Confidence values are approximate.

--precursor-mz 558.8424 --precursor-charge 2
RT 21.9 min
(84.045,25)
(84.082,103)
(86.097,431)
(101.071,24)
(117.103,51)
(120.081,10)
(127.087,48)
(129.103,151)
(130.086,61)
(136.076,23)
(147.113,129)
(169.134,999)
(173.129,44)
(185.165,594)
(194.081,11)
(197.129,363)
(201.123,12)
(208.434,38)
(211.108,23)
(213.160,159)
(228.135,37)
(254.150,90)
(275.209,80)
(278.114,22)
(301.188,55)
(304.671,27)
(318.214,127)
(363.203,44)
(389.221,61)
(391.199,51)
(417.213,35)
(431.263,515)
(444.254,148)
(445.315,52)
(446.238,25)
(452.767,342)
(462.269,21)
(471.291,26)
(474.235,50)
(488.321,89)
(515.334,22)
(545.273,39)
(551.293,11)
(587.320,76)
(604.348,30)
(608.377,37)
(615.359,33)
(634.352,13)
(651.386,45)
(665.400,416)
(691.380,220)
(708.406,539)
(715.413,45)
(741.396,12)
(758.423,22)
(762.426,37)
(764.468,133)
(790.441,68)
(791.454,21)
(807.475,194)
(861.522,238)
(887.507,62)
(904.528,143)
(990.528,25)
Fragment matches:
- y1, 147.11
- y2, 318.21
- y4, 488.32
- y5, 651.39
- y6, 708.41
- y7, 807.48
- y8, 904.53
- y8²⁺, 452.77
- b2, 213.16
- y1-H2O, 129.10
- y1-NH3, 130.09
- y2-NH3, 301.19
- y4-NH3, 471.29
- y5-NH3, 634.35
- y6-NH3, 691.38
- y7-NH3, 790.44
- y8-NH3, 887.51
- y8-NH3²⁺, 444.25
- a2, 185.17
- int VP-CO, 169.13
- int VP, 197.13
- int PVG, 254.15
- int GYG, 278.11
- int GYGI, 391.20
- int PVGY, 417.21
- int PVGYG, 474.24
- int PVGYGI, 587.32
- imm K-NH3, 84.08
- imm L/I, 86.10
- imm Y, 136.08
Assignment: LVPVGYGIK[Carbamyl]K (90%)
Share of listed intensity explained: 70% | Cleavages seen: 7 of 9 | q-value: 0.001 | From protein: Elongation factor 1-beta (EEF1B2, P24534)

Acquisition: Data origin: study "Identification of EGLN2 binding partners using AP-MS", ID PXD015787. Origin (species): Homo sapiens. The study seeks substrates of the prolyl hydroxylase EglN2 in triple negative breast cancer by trapping enzyme-substrate complexes with DMOG (plus hypoxia) treatment. GST-control or GST-EglN2 pull-downs from HIF-1α-depleted breast cancer cells, under normoxia or hypoxia + DMOG, were analysed by LC-MS/MS to find binding partners. Sample conditions: material: cell lysate GST pull-down; extract: GST affinity purification, tryptic peptides. Protease used: trypsin. Measured on Q Exactive (HCD).